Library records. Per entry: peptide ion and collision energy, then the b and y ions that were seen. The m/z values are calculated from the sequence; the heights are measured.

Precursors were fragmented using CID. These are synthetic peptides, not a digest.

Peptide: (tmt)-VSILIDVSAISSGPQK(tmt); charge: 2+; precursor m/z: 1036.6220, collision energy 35
1744.005 [8] "y15",
1696.968 [5] "b15",
1656.973 [3] "y14",
1543.889 [23] "y13",
1471.857 [5] "b13",
1430.805 [22] "y12",
1414.835 [3] "b12",
1327.803 [10] "b11",
1317.721 [41] "y11",
1240.771 [34] "b10",
1202.694 [62] "y10",
1127.687 [19] "b9",
1103.626 [39] "y9",
1056.650 [13] "b8",
1016.594 [16] "y8",
969.618 [28] "b7",
945.557 [21] "y7",
872.506 [2] "y15²⁺",
870.550 [100] "b6",
832.473 [59] "y6",
772.448 [1] "y13²⁺",
755.523 [26] "b5",
745.441 [21] "y5",
659.364 [6] "y11²⁺",
658.409 [24] "y4",
642.439 [38] "b4",
601.387 [17] "y3",
529.355 [31] "b3",
504.334 [1] "y2",
416.271 [22] "b2",
376.276 [13] "y1",
329.239 [5] "b1"

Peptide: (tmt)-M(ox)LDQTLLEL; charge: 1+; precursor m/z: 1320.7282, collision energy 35
1189.634 [100] "b8",
1060.591 [65] "b7",
947.507 [37] "b6",
834.423 [15] "b5",
733.375 [8] "b4",
605.317 [20] "b3",
490.290 [2] "b2"

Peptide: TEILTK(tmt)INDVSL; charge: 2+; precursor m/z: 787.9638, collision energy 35
1356.794 [3] "b10",
1344.830 [1] "y10",
1257.725 [6] "b9",
1231.746 [4] "y9",
1142.698 [8] "b8",
1118.662 [11] "y8",
1028.655 [25] "b7",
1017.614 [7] "y7",
915.571 [19] "b6",
737.440 [7] "y11²⁺",
722.416 [100] "b11²⁺",
678.900 [64] "b10²⁺",
672.919 [23] "y10²⁺",
660.356 [15] "y6",
629.366 [26] "b9²⁺",
616.377 [11] "y9²⁺",
571.853 [11] "b8²⁺",
559.835 [1] "y8²⁺",
558.313 [7] "b5",
547.272 [7] "y5",
514.831 [3] "b7²⁺",
458.289 [7] "b6²⁺",
457.266 [4] "b4",
433.229 [2] "y4",
344.182 [5] "b3",
318.202 [2] "y3",
231.098 [1] "b2"

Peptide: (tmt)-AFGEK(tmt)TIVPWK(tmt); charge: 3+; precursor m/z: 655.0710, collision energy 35
1304.798 [9] "b8",
1205.729 [5] "b7",
1092.645 [4] "b6",
991.598 [2] "b5",
972.608 [3] "y6",
871.560 [4] "y5",
794.469 [1] "b10²⁺",
758.476 [21] "y4",
701.429 [2] "b9²⁺",
659.408 [85] "y3",
634.340 [4] "b4",
603.368 [100] "b7²⁺",
562.355 [17] "y2",
546.826 [86] "b6²⁺",
505.297 [2] "b3",
496.302 [29] "b5²⁺",
379.742 [2] "y4²⁺",
376.276 [27] "y1",
330.208 [22] "y3²⁺"

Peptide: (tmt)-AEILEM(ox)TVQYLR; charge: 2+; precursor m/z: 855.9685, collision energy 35
785.461 [100] "b5",
656.418 [50] "b4",
543.334 [50] "b3",
430.250 [100] "b2"

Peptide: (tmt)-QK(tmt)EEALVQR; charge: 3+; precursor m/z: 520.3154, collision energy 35
1044.609 [1] "b5",
844.529 [3] "b3",
715.487 [24] "b2",
692.914 [52] "b8²⁺",
628.884 [46] "b7²⁺",
601.359 [26] "y8²⁺",
586.367 [21] "y5",
579.350 [100] "b6²⁺",
522.808 [8] "b5²⁺",
487.290 [40] "b4²⁺",
422.768 [30] "b3²⁺",
402.246 [3] "y3",
358.229 [13] "b1",
303.178 [3] "y2",
201.627 [1] "y3²⁺",
175.119 [15] "y1"

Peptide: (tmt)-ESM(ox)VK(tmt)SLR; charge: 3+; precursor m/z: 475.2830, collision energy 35
732.493 [12] "y4",
692.349 [4] "b4",
625.365 [100] "b7²⁺",
593.280 [78] "b3",
568.823 [36] "b6²⁺",
533.318 [19] "y7²⁺",
525.307 [36] "b5²⁺",
489.802 [15] "y6²⁺",
446.245 [15] "b2",
416.284 [12] "y5²⁺",
375.235 [6] "y3",
366.750 [9] "y4²⁺",
359.213 [14] "b1",
288.203 [18] "y2",
188.121 [1] "y3²⁺",
175.119 [31] "y1"

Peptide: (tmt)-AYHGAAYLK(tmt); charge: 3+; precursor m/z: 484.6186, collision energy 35
851.519 [2] "y6",
800.425 [2] "b6",
794.497 [3] "y5",
729.388 [2] "b5",
723.460 [21] "y4",
658.351 [2] "b4",
652.423 [33] "y3",
601.330 [8] "b3",
538.790 [26] "b8²⁺",
489.360 [24] "y2",
464.271 [5] "b2",
400.716 [100] "b6²⁺",
397.752 [1] "y5²⁺",
376.276 [48] "y1",
365.198 [72] "b5²⁺",
329.679 [34] "b4²⁺",
326.715 [1] "y3²⁺",
301.207 [11] "b1"

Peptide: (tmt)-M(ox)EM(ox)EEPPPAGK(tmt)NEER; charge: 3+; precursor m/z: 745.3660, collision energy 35
1323.722 [2] "y10",
1226.669 [3] "y9",
1129.616 [5] "y8",
1032.564 [2] "y7",
1030.490 [6] "b14²⁺",
1008.422 [8] "b6",
965.968 [13] "b13²⁺",
961.526 [2] "y6",
929.446 [4] "y14²⁺",
911.369 [27] "b5",
901.447 [4] "b12²⁺",
864.925 [5] "y13²⁺",
844.425 [1] "b11²⁺",
791.407 [2] "y12²⁺",
782.326 [6] "b4",
726.886 [8] "y11²⁺",
662.365 [100] "y10²⁺",
653.284 [7] "b3",
613.838 [14] "y9²⁺",
565.312 [7] "y8²⁺",
547.247 [1] "y4",
506.248 [3] "b2",
481.267 [1] "y6²⁺",
377.206 [2] "b1",
304.162 [7] "y2"

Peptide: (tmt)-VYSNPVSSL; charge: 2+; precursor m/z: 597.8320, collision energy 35
976.530 [50] "b7",
889.498 [100] "b6",
866.425 [3] "y8",
693.377 [57] "b4",
502.287 [40] "y5",
492.302 [3] "b2",
329.239 [3] "b1",
306.166 [33] "y3",
219.134 [20] "y2"